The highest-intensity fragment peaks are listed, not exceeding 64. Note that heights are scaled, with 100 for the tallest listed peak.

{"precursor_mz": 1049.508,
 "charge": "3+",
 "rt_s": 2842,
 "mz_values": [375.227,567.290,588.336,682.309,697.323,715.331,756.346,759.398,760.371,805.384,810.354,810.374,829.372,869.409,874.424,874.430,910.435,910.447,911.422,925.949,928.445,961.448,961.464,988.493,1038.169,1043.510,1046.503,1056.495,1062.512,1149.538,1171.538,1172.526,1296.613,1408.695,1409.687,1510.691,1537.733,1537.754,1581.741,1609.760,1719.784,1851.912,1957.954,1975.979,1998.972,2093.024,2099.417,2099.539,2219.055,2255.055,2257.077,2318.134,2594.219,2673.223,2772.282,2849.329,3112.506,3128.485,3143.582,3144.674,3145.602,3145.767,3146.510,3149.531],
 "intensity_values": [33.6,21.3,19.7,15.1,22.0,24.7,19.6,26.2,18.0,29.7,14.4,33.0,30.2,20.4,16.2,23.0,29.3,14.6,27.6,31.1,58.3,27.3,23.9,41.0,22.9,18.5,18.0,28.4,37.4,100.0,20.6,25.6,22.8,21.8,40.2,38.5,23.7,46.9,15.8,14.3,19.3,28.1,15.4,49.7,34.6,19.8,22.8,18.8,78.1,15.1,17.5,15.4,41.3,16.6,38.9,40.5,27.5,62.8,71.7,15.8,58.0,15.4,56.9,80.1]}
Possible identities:
1) YTISSYNVGADPANGVQIFSTSDGNNVEVK	99%
Modified residues: none | Chemical formula: C136H208N36O50 | Share of listed intensity explained: 54% | Cleavages seen: 17 of 29 | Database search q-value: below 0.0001 | Protein match: GEVED domain-containing protein (D1632_15945, A0A3M7LAN5) | Protein positions: 1789-1818 | Protein's organism: Chryseobacterium nematophagum | Residues the ladder does not order: Y1-Y6, G9-A10, P12-G15, G24-N25, E28-K30
Ions assigned: y3 375.23 | y5 588.34 | y7 759.40 | y8 874.42 | y9 961.46 | y10 1062.51 | y11 1149.54 | y12 1296.61 | y13 1409.69 | y14 1537.75 | y19 1975.98 | y19²⁺ 988.49 | y22 2219.06 | y23 2318.13 | b6 715.33 | b7 829.37 | b8 928.45 | b10 1056.50 | b11 1171.54 | b15 1510.69 | b16 1609.76 | b26 2673.22 | b27 2772.28 | y14-H2O²⁺ 760.37 | y19-H2O 1957.95 | b6-H2O 697.32 | b8-H2O 910.44 | b8-NH3 911.42 | b17-H2O 1719.78 | b22-H2O 2255.06 | precursor-H2O³⁺ 1043.51 | precursor 3146.51 | internal PANGVQ 567.29

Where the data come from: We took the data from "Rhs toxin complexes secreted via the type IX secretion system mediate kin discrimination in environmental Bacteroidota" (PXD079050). This one is from Chryseobacterium nematophagum. Sample details: material: culture supernatant (secreted proteins); genotype: wild type; time: overnight culture; extract: TCA precipitation. The enzyme used for digestion was trypsin. The measurements were made on timsTOF HT.